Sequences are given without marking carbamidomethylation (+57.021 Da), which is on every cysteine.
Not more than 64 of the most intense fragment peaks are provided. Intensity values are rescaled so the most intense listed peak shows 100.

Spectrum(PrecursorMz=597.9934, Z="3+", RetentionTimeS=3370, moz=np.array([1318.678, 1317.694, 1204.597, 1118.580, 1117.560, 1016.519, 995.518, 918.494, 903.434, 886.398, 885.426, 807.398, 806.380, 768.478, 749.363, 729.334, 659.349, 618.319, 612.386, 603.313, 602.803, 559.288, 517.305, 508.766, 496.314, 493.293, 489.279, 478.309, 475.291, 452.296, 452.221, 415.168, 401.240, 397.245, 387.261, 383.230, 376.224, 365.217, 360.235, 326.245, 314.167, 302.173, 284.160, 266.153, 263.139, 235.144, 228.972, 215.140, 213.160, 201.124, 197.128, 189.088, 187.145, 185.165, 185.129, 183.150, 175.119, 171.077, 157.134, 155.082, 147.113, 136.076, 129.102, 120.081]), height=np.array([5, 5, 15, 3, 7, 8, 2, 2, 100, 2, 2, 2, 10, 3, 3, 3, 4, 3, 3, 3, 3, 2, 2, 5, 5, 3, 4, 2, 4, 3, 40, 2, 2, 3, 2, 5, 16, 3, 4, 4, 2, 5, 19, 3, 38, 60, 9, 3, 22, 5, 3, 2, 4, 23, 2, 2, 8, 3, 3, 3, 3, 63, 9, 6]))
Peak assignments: 136.076 Y immonium, 155.082 internal-PG, 171.077 internal-ST-H2O, 175.119 y1, 185.165 internal-VL-CO, 187.145 internal-TL-CO, 189.088 internal-ST, 197.128 internal-TL-H2O, 201.124 internal-IS, 213.160 internal-VL, 215.140 internal-TL, 235.144 a2, 263.139 b2, 284.160 internal-IST-H2O, 302.173 internal-IST, 326.245 internal-LVI, 360.235 y3, 376.224 b3, 401.240 internal-VIST, 452.221 y8^2, 475.291 b4, 489.279 y4, 508.766 y9^2, 559.288 y10^2, 602.803 y11^2, 618.319 y5, 659.349 y12^2, 749.363 y6, 806.380 y7, 885.426 y8-H2O, 886.398 y8-NH3, 903.434 y8, 1016.519 y9, 1117.560 y10, 1204.597 y11, 1317.694 y12
ID: YVLVISTLPGMEEGKR
Assignment confidence: 99%
Modified residues: none; Chemical formula: C80H134N20O24S; Calculated monoisotopic mass: 1790.9601 Da; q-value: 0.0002; Precursor neutral mass: 1790.958 Da

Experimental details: Sample details: organism: Metallosphaera javensis and Candidatus Micrarchaeota ARM-1; material: whole cells; treatment: co-culture with symbiont ARM-1. Digestion protease: trypsin. Recorded with HCD fragmentation (instrument: Orbitrap Exploris 480).